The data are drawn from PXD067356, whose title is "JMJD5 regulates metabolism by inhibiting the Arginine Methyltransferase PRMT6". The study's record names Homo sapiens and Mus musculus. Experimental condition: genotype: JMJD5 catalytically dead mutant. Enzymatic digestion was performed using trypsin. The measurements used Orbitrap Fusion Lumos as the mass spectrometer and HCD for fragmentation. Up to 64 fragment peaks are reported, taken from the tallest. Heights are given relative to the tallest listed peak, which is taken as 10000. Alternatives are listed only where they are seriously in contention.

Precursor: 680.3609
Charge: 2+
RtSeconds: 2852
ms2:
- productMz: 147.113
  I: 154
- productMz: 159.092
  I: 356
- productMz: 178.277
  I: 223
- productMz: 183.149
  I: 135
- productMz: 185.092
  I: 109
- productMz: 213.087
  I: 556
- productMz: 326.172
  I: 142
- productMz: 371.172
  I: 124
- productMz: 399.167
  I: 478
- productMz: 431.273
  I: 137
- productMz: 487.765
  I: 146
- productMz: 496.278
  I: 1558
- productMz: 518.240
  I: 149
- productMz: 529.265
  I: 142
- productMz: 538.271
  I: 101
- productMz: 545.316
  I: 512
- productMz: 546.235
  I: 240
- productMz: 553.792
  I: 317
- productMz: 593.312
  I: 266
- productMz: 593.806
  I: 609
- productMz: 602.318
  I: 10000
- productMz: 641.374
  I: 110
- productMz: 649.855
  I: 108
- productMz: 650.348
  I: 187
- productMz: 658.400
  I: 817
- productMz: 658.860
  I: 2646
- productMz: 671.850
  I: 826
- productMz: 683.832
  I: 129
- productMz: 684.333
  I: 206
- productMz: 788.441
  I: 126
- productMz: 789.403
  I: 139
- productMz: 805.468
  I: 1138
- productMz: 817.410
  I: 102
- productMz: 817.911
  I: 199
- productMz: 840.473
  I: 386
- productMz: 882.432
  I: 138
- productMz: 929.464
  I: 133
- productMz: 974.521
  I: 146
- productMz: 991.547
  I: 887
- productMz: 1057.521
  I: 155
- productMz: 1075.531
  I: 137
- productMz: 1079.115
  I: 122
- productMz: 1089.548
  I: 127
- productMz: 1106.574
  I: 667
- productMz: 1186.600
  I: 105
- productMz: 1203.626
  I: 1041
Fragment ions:
147.113 y1 +K
431.273 y3 +RQ
545.316 y4 +N
658.400 y5 +L
805.468 y6 +F
991.547 y7 +W
496.278 y7^2
1106.574 y8 +D
553.792 y8^2
1203.626 y9 +P
602.318 y9^2
641.374 y5-NH3
788.441 y6-NH3
974.521 y7-NH3
487.765 y7-NH3^2
1089.548 y8-NH3
1186.600 y9-NH3
593.312 y9-H2O^2
593.806 y9-NH3^2
671.850 precursor-NH3^2
185.092 PD-CO internal
213.087 PD internal
399.167 PDW internal
546.235 PDWF internal
159.092 immonium W
Peptide: (carb)-IPDWFLNRQK, probability 90%
Theoretical neutral mass: 1358.7095 Da
Precursor mass error: -1.7 ppm
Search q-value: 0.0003
Precursor neutral mass: 1358.707 Da